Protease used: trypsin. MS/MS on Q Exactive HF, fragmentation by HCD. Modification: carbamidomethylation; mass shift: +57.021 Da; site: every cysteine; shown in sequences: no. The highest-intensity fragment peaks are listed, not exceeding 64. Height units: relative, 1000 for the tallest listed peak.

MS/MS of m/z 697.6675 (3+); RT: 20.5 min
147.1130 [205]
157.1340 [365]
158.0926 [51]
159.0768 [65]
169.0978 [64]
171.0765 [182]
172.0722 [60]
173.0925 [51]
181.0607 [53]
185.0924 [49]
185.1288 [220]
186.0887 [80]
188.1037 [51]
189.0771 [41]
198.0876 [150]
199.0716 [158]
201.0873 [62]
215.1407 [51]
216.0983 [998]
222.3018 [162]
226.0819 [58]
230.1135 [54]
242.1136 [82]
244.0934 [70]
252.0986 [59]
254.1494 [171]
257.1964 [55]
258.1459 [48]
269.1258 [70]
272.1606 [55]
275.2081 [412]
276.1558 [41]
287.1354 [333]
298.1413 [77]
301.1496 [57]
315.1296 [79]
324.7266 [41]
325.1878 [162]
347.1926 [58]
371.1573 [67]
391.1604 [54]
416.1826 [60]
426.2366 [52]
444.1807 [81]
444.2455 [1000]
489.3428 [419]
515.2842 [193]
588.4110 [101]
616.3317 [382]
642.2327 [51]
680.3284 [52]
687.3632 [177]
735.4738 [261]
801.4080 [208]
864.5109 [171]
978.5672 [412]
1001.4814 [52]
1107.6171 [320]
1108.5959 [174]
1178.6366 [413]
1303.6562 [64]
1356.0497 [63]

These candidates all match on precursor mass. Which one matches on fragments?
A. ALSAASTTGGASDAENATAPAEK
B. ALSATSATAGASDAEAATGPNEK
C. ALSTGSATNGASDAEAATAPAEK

ALSAASTTGGASDAENATAPAEK, labeled A.

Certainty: confident
What each peak is:
147.1130 → y1
157.1340 → a2
185.1288 → b2
186.0887 → int GGA
230.1135 → int SAA
254.1494 → b3-H2O
258.1459 → y5++
272.1606 → b3
276.1558 → y2
298.1413 → int PAE
315.1296 → int AEN
325.1878 → b4-H2O
347.1926 → y3
426.2366 → y4-H2O
444.2455 → y4
515.2842 → y5
616.3317 → y6
687.3632 → y7
801.4080 → y8
1001.4814 → y10
Further peaks fit a co-eluting peptide: TNAENEFVTIKK (2+), giving b2 216.0983, y2 275.2081, b3 287.1354, y4 489.3428, y5 588.4110, y6 735.4738, y8 978.5672, y10 1178.6366